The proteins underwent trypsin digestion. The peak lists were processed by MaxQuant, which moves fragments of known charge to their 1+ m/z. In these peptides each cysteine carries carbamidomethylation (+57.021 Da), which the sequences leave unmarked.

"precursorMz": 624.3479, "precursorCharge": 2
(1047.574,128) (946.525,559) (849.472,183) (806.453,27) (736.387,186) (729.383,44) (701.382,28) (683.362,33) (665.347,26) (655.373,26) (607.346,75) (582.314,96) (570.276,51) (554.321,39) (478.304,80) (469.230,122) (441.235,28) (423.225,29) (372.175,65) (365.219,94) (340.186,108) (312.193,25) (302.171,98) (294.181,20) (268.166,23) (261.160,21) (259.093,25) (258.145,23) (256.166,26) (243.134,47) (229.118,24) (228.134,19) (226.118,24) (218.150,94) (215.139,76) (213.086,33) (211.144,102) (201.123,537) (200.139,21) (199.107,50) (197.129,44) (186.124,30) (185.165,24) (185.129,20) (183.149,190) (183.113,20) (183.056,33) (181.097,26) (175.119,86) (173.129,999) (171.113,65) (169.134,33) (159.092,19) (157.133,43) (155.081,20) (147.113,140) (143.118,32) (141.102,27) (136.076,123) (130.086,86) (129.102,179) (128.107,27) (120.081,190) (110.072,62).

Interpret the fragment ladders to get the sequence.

Neutral precursor mass: 1246.681 Da, from m/z 624.3479 at charge 2+.

y ions: C-terminus first, starting mass water plus a proton (19.018):
y1 147.113: +128.095 = K
y2 218.150: +71.037 = A
y3 365.219: +147.069 = F
y4 478.304: +113.085 = L/I
y5 607.346: +129.042 = E
y6 736.387: +129.041 = E
y7 849.472: +113.085 = L/I
y8 946.525: +97.053 = P
y9 1047.574: +101.049 = T
Subtracting the last y ion from MH+: 200.11 = possibly L/I + S, or T + V (order not shown)

The b-ion series, read from the N-terminus, with a start of 1.007 (one proton):
b2 201.123: +200.116 = possibly L/I + S, or T + V (order not shown)
b3 302.171: +101.048 = T

These steps get as far as [gap 200.116]TPLEELFAK, leaving the gaps open. Leu and Ile weigh the same, so both are written L.

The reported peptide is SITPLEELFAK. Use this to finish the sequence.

200.116 Da is SI, whose residues add up to 200.116.
The peptide's calculated mass is 1246.681 Da.

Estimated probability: 0.99
Marked peaks: 147.113 [y1], 218.150 [y2], 365.219 [y3], 478.304 [y4], 607.346 [y5], 736.387 [y6], 849.472 [y7], 946.525 [y8], 1047.574 [y9], 201.123 [b2], 302.171 [b3], 129.102 [y1-H2O], 130.086 [y1-NH3], 200.139 [y2-H2O], 183.113 [b2-H2O], 173.129 [a2], 171.113 [internal TP-CO], 181.097 [internal TP-H2O], 183.149 [internal PL-CO], 197.129 [internal IT-H2O], 199.107 [internal TP], 211.144 [internal PL], 215.139 [internal IT], 243.134 [internal LE], 259.093 [internal EE], 261.160 [internal LF], 294.181 [internal ITP-H2O], 312.193 [internal ITP], 340.186 [internal PLE], 372.175 [internal LEE], 441.235 [internal TPLE], 469.230 [internal PLEE], 582.314 [internal PLEEL], 729.383 [internal PLEELF], 120.081 [immonium F]